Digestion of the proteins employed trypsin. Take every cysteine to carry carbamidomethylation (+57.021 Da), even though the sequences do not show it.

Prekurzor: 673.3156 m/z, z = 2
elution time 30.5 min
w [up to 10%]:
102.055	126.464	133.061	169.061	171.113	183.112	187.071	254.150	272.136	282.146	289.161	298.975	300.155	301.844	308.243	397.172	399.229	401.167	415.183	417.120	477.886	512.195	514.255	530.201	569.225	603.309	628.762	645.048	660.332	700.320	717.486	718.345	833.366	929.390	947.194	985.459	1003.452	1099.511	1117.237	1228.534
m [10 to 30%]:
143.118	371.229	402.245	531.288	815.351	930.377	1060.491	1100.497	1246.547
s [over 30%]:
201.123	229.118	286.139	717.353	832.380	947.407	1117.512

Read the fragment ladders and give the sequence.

The precursor m/z of 673.3156 at charge 2+ translates to a neutral mass of 1344.617 Da.

Series: y; read from: C-terminus; start: water plus a proton (19.018):
y1 133.061: +114.043 = N
y2 289.161: +156.100 = R
y3 402.245: +113.084 = L/I
y4 531.288: +129.043 = E
y5 660.332: +129.044 = E
y6 717.353: +57.021 = G
y7 832.380: +115.027 = D
y8 947.407: +115.027 = D
y9 1060.491: +113.084 = L/I
y10 1117.512: +57.021 = G
y11 1246.547: +129.035 = E
MH+ - last y ion: 99.08 = V

b series, N-terminal end first, starting from the mass of a proton (1.007):
b2 229.118: +228.111 = perhaps D + L/I, or E + V, or M + P (order unknown)
b3 286.139: +57.021 = G
b5 514.255: +228.116 = perhaps D + L/I, or E + V (order unknown)

VEGLDDGEELRN matches; calculated mass 1344.616 Da. Note that the steps do not separate L from I.

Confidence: high
Fragment ions:
y10+	1117.512
y8+	947.407
a2+	201.123
y6+	717.353
b2+	229.118
b3+	286.139
y7+	832.380
y4+	531.288
y3+	402.245
int. GL-CO	143.118
y9+	1060.491
y8-NH3+	930.377
y11+	1246.547
y2+	289.161
y6-NH3+	700.320
y5+	660.332
int. EG	187.071
int. GL	171.113
imm(E)	102.055
y11-H2O+	1228.534
y8-H2O+	929.390
int. EGLD	415.183
int. GLDD	401.167
int. EGL	300.155
y10-H2O+	1099.511
y2-NH3+	272.136
int. EGL-H2O	282.146
y1+	133.061
int. EG-H2O	169.061
b5+	514.255